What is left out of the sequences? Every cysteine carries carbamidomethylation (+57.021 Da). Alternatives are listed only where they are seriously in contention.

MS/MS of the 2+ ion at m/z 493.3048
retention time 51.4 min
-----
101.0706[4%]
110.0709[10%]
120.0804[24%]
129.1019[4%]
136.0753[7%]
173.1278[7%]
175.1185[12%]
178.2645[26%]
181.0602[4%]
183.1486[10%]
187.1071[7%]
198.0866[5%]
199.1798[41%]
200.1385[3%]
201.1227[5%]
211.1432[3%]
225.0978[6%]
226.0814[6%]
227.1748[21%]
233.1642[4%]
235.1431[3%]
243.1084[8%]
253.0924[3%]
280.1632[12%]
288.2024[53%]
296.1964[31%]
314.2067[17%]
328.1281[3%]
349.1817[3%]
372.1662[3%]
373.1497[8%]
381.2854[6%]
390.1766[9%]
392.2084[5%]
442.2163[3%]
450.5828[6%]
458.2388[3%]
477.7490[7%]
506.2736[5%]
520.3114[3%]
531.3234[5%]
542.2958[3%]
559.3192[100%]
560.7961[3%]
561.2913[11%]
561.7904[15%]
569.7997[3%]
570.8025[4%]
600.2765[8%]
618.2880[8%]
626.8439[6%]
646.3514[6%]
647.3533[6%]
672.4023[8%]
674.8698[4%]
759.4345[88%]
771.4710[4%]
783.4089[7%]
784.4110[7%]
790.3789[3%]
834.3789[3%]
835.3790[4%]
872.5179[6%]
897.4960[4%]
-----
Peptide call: LLSIPISSR
Chance of being right: 99%
Competing matches: none close
Calculated monoisotopic mass: 984.5968 Da; Explained intensity: 51%; Cleavages seen: 6 of 8; Source protein: Major facilitator superfamily domain-containing protein 4A (MFSD4A, A0A096N405); Residues: 364-372; Observed mass: 984.595 Da
Fragment assignments: y1 175.1185; y3 349.1817; y5 559.3192; y5(2+) 280.1632; y6 672.4023; y7 759.4345; y8 872.5179; b2 227.1748; b3 314.2067; y5-NH3 542.2958; b3-H2O 296.1964; a2 199.1798; internal LS-CO 173.1278; internal IP-CO 183.1486; internal LS 201.1227; internal IP 211.1432

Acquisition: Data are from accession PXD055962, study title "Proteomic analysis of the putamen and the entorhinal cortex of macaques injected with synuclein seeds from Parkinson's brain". Experimental condition: organism: Papio (baboon). Protease used: trypsin. Acquisition: HCD on Orbitrap Fusion Lumos.